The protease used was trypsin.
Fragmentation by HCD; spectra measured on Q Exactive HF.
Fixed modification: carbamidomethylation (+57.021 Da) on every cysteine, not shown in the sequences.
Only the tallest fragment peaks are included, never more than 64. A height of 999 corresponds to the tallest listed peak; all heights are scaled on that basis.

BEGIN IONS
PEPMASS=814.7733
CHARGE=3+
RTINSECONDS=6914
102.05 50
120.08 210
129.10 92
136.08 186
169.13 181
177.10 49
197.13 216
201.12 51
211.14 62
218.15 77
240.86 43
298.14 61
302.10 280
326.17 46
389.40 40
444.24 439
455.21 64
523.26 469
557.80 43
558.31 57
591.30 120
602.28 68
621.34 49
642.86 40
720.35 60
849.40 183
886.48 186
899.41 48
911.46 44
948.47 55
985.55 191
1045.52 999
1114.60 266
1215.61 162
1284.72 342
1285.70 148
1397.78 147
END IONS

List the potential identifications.
KLDIESSLVELGIPVEEFPEAK (99%)

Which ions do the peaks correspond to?
102.05 → immonium E
120.08 → immonium F
129.10 → y1-18
169.13 → internal PV-28
197.13 → internal PV
201.12 → y2-17
211.14 → internal IP
218.15 → y2
298.14 → internal PEA
326.17 → internal PVE
444.24 → y4
455.21 → internal PVEE
523.26 → y9(2+)
557.80 → b10(2+)
558.31 → b10(2+) iso1
591.30 → y5
602.28 → internal PVEEF
642.86 → b12(2+)
720.35 → y6
849.40 → y7
886.48 → b8
948.47 → y8
985.55 → b9
1045.52 → y9
1114.60 → b10
1215.61 → y11
1284.72 → b12
1397.78 → b13

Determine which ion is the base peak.
The annotation at m/z 1045.52 is y9, which stands for the last 9 residues (PVEEFPEAK), charge 1+.